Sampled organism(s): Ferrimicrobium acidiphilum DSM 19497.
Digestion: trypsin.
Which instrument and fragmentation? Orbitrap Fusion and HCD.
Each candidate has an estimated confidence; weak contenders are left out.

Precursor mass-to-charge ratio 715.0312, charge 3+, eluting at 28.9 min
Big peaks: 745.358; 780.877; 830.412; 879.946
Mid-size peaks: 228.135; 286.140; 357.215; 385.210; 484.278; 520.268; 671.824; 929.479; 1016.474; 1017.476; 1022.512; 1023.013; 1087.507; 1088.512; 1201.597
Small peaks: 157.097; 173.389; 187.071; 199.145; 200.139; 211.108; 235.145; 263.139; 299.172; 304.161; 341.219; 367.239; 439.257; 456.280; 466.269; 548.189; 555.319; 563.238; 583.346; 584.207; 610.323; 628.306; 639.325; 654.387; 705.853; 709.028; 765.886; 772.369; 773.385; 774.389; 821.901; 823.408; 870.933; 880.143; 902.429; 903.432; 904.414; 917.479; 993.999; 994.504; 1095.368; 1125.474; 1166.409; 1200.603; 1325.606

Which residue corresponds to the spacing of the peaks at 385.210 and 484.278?
The gap equals 99.068 and corresponds to valine (V), which has a residue mass of 99.068.

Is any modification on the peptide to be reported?
No modification to report.

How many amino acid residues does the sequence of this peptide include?
20 residues in total.

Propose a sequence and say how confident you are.
VGEVVVAFSTDQAGPRPERE (0.99)

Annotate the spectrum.
157.097 -> b2; 187.071 -> GE internal; 199.145 -> VV internal; 286.140 -> b3; 304.161 -> y2; 357.215 -> a4; 385.210 -> b4; 456.280 -> a5; 466.269 -> b5-H2O; 484.278 -> b5; 520.268 -> y9 2+; 583.346 -> b6; 628.306 -> y11 2+; 654.387 -> b7; 671.824 -> y12 2+; 709.028 -> precursor-H2O 3+; 745.358 -> y13 2+; 772.369 -> y14-NH3 2+; 780.877 -> y14 2+; 821.901 -> y15-NH3 2+; 823.408 -> y7-NH3; 830.412 -> y15 2+; 870.933 -> y16-H2O 2+; 879.946 -> y16 2+; 929.479 -> y17 2+; 993.999 -> y18 2+; 994.504 -> y18 2+ M+1; 1022.512 -> y19 2+; 1023.013 -> y19 2+ M+1; 1325.606 -> y12-NH3

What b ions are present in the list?
b2, b3, b4, b5, b6 and b7.

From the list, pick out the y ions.
y2, y9, y11, y12, y13, y14, y15, y16, y17, y18 and y19.

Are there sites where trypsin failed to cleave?
1 altogether: after R19.

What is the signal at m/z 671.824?
Ion y12 2+ is the peak at m/z 671.824: the last 12 residues (STDQAGPRPERE), charge 2+.